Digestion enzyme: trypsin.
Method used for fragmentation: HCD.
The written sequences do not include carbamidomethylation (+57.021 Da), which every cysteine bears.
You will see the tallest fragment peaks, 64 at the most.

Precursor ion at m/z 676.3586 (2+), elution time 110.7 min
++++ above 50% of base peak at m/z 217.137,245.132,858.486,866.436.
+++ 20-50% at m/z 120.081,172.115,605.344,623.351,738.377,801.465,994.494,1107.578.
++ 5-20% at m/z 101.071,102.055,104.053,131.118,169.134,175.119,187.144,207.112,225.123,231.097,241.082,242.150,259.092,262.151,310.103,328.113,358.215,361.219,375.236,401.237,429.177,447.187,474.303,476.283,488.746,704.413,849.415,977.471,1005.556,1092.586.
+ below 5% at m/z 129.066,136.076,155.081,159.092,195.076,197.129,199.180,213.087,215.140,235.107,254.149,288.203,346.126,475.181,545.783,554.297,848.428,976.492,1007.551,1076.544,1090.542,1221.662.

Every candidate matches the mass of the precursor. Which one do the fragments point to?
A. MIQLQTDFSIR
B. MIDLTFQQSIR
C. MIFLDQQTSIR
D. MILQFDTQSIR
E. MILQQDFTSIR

Result: E, MILQQDFTSIR.

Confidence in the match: 99%
Peak assignments:
* 175.119 = y1
* 288.203 = y2
* 375.236 = y3
* 476.283 = y4
* 623.351 = y5
* 738.377 = y6
* 866.436 = y7
* 994.494 = y8
* 1107.578 = y9
* 554.297 = y9++
* 245.132 = b2
* 358.215 = b3
* 977.471 = b8
* 605.344 = y5-H2O
* 848.428 = y7-H2O
* 849.415 = y7-NH3
* 976.492 = y8-H2O
* 488.746 = y8-H2O++
* 1090.542 = y9-NH3
* 545.783 = y9-NH3++
* 217.137 = a2
* 242.150 = internal LQ
* 101.071 = Q immonium
* 104.053 = M immonium
* 120.081 = F immonium